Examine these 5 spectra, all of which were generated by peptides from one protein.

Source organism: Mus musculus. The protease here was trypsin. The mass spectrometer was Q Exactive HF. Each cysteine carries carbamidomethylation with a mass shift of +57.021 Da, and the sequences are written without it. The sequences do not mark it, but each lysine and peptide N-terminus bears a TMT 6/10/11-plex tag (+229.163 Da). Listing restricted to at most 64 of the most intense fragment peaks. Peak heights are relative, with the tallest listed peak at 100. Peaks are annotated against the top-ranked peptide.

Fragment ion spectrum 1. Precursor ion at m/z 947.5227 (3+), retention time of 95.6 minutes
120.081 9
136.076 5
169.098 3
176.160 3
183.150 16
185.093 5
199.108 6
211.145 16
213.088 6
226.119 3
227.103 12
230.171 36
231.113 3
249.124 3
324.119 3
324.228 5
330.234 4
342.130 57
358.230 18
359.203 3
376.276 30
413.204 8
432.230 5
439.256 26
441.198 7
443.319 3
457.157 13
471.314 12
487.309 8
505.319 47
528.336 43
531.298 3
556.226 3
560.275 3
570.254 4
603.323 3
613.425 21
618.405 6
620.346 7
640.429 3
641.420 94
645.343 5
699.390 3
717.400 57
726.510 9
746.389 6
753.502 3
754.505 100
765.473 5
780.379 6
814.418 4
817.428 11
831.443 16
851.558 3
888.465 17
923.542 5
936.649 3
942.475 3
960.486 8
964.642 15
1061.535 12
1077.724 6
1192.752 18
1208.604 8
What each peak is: 120.081 imm F, 183.150 int IP-CO, 185.093 int DP-CO, 199.108 int PE-CO, 211.145 int IP, 213.088 int DP, 227.103 int PE, 230.171 whole tag, 231.113 int FT-H2O, 249.124 int FT, 324.119 int DPE-H2O, 324.228 int IIP, 330.234 a1, 342.130 int DPE, 358.230 b1, 359.203 y4^2+, 376.276 y1, 439.256 int PLLD, 441.198 int PEDV, 443.319 a2, 457.157 int DPED, 471.314 b2, 487.309 y2-H2O, 505.319 y2, 528.336 b3, 603.323 y3-NH3, 613.425 a4, 620.346 y3, 641.420 b4, 699.390 y4-H2O, 717.400 y4, 726.510 a5, 754.505 b5, 814.418 y5-NH3, 831.443 y5, 851.558 b6, 936.649 a7, 942.475 y6-H2O, 960.486 y6, 964.642 b7, 1061.535 y7, 1077.724 b8, 1192.752 b9, 1208.604 y8
Proposed peptide: QLGIIPLLDPEDVFTENPDEK 99%

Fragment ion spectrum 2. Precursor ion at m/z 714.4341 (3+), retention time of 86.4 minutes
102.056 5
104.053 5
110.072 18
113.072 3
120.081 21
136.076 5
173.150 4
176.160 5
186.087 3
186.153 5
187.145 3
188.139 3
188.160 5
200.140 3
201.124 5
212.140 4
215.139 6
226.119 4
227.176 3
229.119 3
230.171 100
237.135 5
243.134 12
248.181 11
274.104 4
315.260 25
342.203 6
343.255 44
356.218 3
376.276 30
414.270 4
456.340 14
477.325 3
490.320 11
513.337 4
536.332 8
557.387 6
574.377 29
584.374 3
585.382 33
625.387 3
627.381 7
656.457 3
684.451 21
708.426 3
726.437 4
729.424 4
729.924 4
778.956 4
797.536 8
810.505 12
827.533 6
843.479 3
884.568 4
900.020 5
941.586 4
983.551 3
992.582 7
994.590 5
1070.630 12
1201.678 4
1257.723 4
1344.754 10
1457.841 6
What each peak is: 102.056 imm E, 104.053 imm M, 201.124 int LS, 215.139 int LE-CO, 229.119 int EV, 230.171 whole tag, 243.134 int LE, 274.104 int SGE, 315.260 a1, 342.203 int LEV, 343.255 b1, 376.276 y1, 414.270 y5^2+, 456.340 b2, 477.325 y2, 536.332 y7^2+, 557.387 a3, 574.377 y3, 585.382 b3, 656.457 a4, 684.451 b4, 708.426 prec-H2O^3+, 729.424 y11^2+, 729.924 y11^2+ iso1, 778.956 y12^2+, 797.536 b5, 810.505 y5-NH3, 827.533 y5, 843.479 y13^2+, 884.568 b6, 900.020 y14^2+, 941.586 b7, 1070.630 b8, 1201.678 b9, 1257.723 y9, 1344.754 y10, 1457.841 y11
Proposed peptide: LLEVLSGEMLPRPTK 99%
Likely interfering peptide: IPQGTFSNLENLTLLDLQHNK (4+, m/z 714.16): 490.320 y2, 625.387 b4, 627.381 y3, 726.437 b5, 983.551 y6

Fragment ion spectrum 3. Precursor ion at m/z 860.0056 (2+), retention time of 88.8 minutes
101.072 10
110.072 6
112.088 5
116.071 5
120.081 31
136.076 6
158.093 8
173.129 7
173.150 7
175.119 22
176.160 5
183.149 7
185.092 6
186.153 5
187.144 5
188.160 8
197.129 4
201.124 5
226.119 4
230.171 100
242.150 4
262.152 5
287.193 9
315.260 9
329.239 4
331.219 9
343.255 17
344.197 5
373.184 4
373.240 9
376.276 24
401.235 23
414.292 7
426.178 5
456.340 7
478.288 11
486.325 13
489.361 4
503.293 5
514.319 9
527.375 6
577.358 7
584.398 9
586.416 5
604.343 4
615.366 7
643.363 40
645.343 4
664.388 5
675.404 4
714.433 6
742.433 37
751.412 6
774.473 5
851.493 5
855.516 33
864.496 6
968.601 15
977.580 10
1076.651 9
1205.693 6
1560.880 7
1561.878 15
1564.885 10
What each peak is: 101.072 imm Q, 112.088 imm R-NH3, 120.081 imm F, 158.093 y1-NH3, 175.119 y1, 230.171 whole tag, 242.150 int IQ, 262.152 y2, 287.193 b1, 373.184 y3-NH3, 373.240 a2, 401.235 b2, 486.325 a3, 503.293 y4, 514.319 b3, 604.343 y5, 615.366 a4, 643.363 b4, 714.433 a5, 742.433 b5, 751.412 y6, 851.493 prec-NH3^2+, 855.516 b6, 864.496 y7, 968.601 b7, 977.580 y8, 1076.651 y9, 1205.693 y10
Proposed peptide: GNLEVLLFTIQSR 99%

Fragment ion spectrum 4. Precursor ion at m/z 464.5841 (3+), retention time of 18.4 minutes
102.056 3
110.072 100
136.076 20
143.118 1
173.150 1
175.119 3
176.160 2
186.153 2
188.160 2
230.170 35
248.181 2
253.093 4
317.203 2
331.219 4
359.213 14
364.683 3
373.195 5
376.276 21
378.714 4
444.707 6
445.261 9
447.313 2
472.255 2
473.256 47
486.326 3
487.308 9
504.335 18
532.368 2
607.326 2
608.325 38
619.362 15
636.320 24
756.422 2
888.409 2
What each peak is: 102.056 imm E, 110.072 imm H, 136.076 imm Y, 230.170 whole tag, 253.093 int HD, 331.219 a1, 359.213 b1, 376.276 y1, 378.714 y4^2+, 444.707 b5^2+, 445.261 a2, 473.256 b2, 486.326 y2-H2O, 487.308 y2-NH3, 504.335 y2, 608.325 a3, 619.362 y3, 636.320 b3, 756.422 y4, 888.409 b5
Proposed peptide: ENYHDQK 99%

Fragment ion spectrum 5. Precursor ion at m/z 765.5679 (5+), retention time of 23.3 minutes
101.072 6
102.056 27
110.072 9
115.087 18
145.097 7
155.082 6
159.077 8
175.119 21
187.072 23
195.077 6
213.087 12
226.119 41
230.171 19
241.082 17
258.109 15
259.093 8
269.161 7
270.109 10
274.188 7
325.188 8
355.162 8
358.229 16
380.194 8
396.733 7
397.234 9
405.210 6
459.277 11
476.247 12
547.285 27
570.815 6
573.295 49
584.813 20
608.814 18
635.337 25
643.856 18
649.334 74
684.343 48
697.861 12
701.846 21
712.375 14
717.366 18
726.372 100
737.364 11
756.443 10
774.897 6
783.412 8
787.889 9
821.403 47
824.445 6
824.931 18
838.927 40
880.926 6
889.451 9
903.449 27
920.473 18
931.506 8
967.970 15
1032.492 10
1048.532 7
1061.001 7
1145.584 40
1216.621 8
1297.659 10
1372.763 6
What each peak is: 101.072 imm Q, 102.056 imm E, 110.072 imm H, 155.082 int PG, 159.077 int EG-CO, 175.119 y1, 187.072 int EG, 226.119 int PQ, 230.171 whole tag, 241.082 int EE-H2O, 258.109 int QE, 259.093 int EE, 325.188 int PQV, 355.162 int PQE, 358.229 b1, 380.194 int PGPQ, 405.210 y3, 459.277 b2, 476.247 y4, 547.285 y5, 573.295 y10^2+, 584.813 b8^2+, 608.814 y11^2+, 649.334 b9^2+, 684.343 y6, 697.861 b10^2+, 701.846 y13^2+, 717.366 b11-H2O^2+, 726.372 b11^2+, 737.364 y14^2+, 774.897 b12^2+, 787.889 y15^2+, 821.403 y7, 824.445 b5-NH3, 838.927 b13^2+, 880.926 y17^2+, 903.449 b14^2+, 920.473 y8, 967.970 b15^2+, 1032.492 b16^2+, 1048.532 y9, 1061.001 b17^2+, 1145.584 y10, 1216.621 y11, 1297.659 b9
Proposed peptide: QTPERPTEEPGPQEEEGETAGEAPQVHHAATER 99%

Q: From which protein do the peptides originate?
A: Spectrin beta chain, erythrocytic (Sptb, P15508).